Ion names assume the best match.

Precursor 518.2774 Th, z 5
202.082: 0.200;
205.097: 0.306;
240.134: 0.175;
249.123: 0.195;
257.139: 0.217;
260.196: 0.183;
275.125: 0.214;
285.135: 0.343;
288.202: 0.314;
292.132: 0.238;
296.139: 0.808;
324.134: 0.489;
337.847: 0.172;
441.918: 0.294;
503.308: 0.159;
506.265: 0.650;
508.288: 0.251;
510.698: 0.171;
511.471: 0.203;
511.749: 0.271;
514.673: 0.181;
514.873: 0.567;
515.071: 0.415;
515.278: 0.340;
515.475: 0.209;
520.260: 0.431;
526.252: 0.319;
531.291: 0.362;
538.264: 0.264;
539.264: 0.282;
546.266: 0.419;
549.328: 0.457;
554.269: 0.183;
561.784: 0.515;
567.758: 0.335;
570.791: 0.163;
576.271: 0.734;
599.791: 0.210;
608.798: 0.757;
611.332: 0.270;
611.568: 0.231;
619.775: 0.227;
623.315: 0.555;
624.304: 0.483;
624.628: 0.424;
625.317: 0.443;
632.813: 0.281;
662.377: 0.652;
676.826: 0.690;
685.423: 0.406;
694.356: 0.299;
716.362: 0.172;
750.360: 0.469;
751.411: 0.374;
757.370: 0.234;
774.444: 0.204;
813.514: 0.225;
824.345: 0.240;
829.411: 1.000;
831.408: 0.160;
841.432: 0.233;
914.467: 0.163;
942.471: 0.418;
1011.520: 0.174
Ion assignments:
240.134	b2-NH3
260.196	y2
441.918	y11(3+)
511.749	b9(2+)
514.673	prec-H2O(5+)
514.873	prec-NH3(5+)
515.071	prec-NH3(5+) M+1
549.328	y9(2+)
567.758	b10-NH3(2+)
576.271	b10(2+)
624.304	b11-NH3(2+)
632.813	b11(2+)
662.377	y11(2+)
685.423	y6
716.362	y18(3+)
813.514	y7
Plausible peptides:
  KQALAEHEDELPEHFKPSQLIK (90%)
Chemical formula: C116H183N31O36; Precursor error: +2.5 ppm; Matched intensity: 26%; Bonds covered: 8 of 21; From protein: Lysine-specific demethylase PHF2 (PHF2, O75151); Protein positions: 412-433; Species: Homo sapiens; Precursor neutral mass: 2586.351 Da; Order not shown by the fragments: K1-L4, A5-D9, P12-E13, H14-F15, P17-L20, I21-K22
Likely also present: SNAYHFPDEPYKDGYIR (4+), giving b2 202.082, y2 288.202, y4 508.288, y5 623.315, y6 751.411, y7 914.467, y8 1011.520

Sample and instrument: The sample analysed here came from Homo sapiens. Protein cleavage by trypsin. Fragmentation | HCD.